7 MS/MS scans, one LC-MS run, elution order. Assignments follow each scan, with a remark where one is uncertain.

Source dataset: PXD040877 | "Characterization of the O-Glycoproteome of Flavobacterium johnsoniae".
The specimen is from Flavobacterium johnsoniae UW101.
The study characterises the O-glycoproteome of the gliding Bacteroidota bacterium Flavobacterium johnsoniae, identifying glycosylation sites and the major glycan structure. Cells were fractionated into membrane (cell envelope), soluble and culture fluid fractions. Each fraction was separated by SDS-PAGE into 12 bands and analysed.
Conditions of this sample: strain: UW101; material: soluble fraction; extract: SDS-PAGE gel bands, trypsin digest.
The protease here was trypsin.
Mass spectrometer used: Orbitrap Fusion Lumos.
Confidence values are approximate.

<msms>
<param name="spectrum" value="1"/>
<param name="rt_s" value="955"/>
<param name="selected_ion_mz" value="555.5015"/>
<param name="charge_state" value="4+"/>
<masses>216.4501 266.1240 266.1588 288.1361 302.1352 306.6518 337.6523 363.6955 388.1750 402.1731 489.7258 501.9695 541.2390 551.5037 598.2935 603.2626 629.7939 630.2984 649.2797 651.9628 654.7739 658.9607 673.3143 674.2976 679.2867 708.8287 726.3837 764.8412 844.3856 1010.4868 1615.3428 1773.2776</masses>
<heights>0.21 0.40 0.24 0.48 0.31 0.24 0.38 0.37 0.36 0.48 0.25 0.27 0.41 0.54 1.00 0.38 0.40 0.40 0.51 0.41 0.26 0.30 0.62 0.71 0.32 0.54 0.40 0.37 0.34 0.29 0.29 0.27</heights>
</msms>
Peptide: AGHHEAAEASHEEHKGGEHAK (prob. 0.90)
Order taken from the database: A1-H3, H4-E5, H11-H14, G16-K21
Fragment annotation: 598.29 (y6), 674.30 (b7), 673.31 (y12++), 708.83 (y13++), 402.17 (b8++), 541.24 (b15+++), 651.96 (y18+++), 630.30 (y11++ isotope), 629.79 (y11++), 726.38 (y7), 266.12 (b3), 603.26 (b6), 337.65 (b7++), 363.70 (y7++), 764.84 (y14-NH3++), 844.39 (y16++), 302.14 (b6++), 266.16 (int HK)

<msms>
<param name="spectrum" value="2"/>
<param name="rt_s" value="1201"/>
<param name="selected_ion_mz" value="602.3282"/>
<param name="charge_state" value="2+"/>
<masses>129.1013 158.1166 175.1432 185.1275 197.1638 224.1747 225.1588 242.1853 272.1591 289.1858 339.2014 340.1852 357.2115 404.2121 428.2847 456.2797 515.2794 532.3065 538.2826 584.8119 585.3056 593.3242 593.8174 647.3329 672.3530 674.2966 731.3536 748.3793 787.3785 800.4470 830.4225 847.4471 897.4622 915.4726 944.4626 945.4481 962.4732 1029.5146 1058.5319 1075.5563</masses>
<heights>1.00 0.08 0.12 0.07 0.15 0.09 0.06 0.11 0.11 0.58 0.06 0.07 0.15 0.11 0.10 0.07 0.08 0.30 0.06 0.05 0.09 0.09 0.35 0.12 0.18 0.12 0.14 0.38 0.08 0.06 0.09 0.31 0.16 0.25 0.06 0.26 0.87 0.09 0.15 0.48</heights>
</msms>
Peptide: unknown

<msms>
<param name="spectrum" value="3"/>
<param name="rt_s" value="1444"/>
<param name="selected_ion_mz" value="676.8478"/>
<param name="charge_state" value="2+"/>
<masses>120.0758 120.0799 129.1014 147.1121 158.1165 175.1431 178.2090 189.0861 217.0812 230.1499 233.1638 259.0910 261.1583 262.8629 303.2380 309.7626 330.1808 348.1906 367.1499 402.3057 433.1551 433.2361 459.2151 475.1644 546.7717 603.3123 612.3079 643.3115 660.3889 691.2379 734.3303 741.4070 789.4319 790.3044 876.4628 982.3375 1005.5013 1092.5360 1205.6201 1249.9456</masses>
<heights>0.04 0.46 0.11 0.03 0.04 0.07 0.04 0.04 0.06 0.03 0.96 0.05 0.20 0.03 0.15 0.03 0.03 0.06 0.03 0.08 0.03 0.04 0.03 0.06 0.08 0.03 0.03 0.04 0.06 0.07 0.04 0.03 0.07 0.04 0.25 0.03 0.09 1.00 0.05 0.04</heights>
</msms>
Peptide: FISESEEEVK[+28.0313]K (prob. 0.80) or FISESEEEVKK[+28.0313] (prob. 0.10)
Fragment annotation under the best match: 1092.54 (y9), 233.16 (a2), 120.08 (F immonium), 876.46 (y7), 261.16 (b2), 303.24 (y2), 129.10 (y1-H2O), 1005.50 (y8), 402.31 (y3), 546.77 (y9++), 789.43 (y6), 217.08 (int SE), 475.16 (int ESEE), 660.39 (y5), 348.19 (b3), 259.09 (int EE), 1205.62 (y10), 189.09 (int SE-CO), 147.11 (y1), 433.16 (int SESE), 603.31 (y10++), 330.18 (b3-H2O)

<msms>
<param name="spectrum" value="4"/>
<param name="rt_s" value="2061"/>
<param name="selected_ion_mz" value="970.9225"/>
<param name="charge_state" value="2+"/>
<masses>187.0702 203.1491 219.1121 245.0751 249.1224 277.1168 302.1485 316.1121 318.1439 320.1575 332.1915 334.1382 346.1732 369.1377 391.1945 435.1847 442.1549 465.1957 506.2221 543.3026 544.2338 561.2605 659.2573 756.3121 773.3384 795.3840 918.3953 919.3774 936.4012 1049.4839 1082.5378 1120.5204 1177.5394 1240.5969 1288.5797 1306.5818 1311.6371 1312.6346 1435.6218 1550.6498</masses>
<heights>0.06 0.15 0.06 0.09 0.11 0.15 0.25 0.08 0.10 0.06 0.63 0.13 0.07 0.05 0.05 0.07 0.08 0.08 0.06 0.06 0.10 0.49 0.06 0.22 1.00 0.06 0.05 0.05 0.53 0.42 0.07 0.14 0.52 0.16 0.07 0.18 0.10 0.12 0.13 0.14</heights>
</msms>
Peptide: ATFADEEGALYPDNDER[+28.0313] (prob. 0.90)
Order taken from the database: A1-F3, P12-D13, N14-D15
Fragment annotation: 773.34 (y6), 332.19 (y2), 936.40 (y7), 1177.54 (y10), 561.26 (y4), 1049.48 (y8), 302.15 (b3-H2O), 756.31 (y6-NH3), 1306.58 (y11), 203.15 (y1), 1550.65 (y13), 1120.52 (y9), 1435.62 (y12), 334.14 (int FAD), 249.12 (int TF), 544.23 (y4-NH3), 245.08 (int DE), 442.15 (int PDND), 316.11 (int ADE), 435.18 (int TFAD), 1288.58 (y11-H2O), 320.16 (b3), 219.11 (int FA), 506.22 (b5), 659.26 (y5-NH3), 187.07 (int AD), 391.19 (b4), 918.40 (y7-H2O), 919.38 (y7-NH3)

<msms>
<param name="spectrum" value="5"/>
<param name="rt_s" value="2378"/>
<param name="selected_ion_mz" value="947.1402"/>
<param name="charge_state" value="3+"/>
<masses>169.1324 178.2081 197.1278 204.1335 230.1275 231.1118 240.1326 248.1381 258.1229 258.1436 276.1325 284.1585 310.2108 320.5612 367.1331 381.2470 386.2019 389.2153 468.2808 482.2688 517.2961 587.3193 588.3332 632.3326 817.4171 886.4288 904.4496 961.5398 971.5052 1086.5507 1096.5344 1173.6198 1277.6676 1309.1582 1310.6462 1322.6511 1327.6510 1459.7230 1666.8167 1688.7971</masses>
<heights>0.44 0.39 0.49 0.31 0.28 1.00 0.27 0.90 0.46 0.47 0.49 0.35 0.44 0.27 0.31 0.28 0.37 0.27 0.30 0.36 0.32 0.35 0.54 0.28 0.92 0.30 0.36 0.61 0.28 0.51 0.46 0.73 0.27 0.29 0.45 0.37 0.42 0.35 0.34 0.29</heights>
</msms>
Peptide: [+26.0157]-RLSTAFDSVTLYGNDPDLRPDIYGK (prob. 0.30)
Fragment annotation: 817.42 (b7), 1173.62 (y10), 961.54 (y8), 1086.55 (b10-H2O), 482.27 (int PDLR), 904.45 (b8), 587.32 (y10++), 1459.72 (y13), 1666.82 (b15), 204.13 (y2), 886.43 (b8-H2O)

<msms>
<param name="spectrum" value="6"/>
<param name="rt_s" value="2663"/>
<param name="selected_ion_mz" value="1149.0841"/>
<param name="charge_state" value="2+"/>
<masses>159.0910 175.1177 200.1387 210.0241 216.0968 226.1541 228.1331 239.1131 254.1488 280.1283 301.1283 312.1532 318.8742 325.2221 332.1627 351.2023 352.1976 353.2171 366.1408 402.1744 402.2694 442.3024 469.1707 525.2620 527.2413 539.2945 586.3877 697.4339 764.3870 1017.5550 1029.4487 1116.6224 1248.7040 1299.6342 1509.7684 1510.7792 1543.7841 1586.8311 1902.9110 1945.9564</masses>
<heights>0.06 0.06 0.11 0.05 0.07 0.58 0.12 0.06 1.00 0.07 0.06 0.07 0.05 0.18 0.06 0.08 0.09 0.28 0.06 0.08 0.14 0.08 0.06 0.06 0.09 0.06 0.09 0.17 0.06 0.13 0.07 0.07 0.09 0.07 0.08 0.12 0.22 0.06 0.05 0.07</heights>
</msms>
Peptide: [+26.0157]-NLVWNTPESNVNTSEAIAALK (prob. 0.40)
Fragment annotation: 254.15 (b2), 226.15 (a2), 353.22 (b3), 1543.78 (y15), 325.22 (a3), 402.27 (y4), 1017.56 (y10), 586.39 (y6), 527.24 (int PESNV), 402.17 (int WNT), 1116.62 (y11), 216.10 (int NT), 539.29 (b4), 301.13 (int WN), 159.09 (W immonium)

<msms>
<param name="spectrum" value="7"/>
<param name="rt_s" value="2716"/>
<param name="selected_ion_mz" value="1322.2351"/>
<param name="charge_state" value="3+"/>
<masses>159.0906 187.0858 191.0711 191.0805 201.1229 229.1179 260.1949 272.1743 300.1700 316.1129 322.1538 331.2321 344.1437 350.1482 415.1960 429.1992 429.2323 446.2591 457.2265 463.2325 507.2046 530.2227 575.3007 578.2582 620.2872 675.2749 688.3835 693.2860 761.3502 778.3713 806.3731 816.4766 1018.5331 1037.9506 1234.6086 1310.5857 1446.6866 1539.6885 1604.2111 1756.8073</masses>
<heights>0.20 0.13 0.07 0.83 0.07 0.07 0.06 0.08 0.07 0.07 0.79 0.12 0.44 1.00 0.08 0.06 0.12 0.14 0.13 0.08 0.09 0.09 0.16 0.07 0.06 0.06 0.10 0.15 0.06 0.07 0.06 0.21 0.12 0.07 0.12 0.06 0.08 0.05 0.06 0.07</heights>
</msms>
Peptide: YWLDDILDDDQQEEIHDYFM[+15.9949]ESESDKIEDALK as its M+1 isotope (prob. 0.30) or YWLDDILDDDQQ[+0.9840]EEIHDYFM[+15.9949]ESESDKIEDALK (prob. 0.30) or YWLDDILDDDQ[+0.9840]QEEIHDYFM[+15.9949]ESESDKIEDALK (prob. 0.30)
Fragment annotation under the best match: 350.15 (b2), 322.15 (a2), 344.14 (int LDD), 816.48 (y7), 159.09 (W immonium), 575.30 (y5), 693.29 (b5), 446.26 (y4), 457.23 (int LDDI), 1018.53 (y9), 1234.61 (y11), 429.23 (y4-NH3), 331.23 (y3), 688.38 (y6), 530.22 (int WLDD), 415.20 (int WLD), 1446.69 (y13-CH4SO), 463.23 (b3), 272.17 (int WL-CO), 778.37 (a6), 300.17 (int WL), 316.11 (int EDA), 201.12 (int LD-CO), 578.26 (b4), 229.12 (int LD), 260.19 (y2), 675.27 (b5-H2O), 806.37 (b6), 429.20 (int IEDA)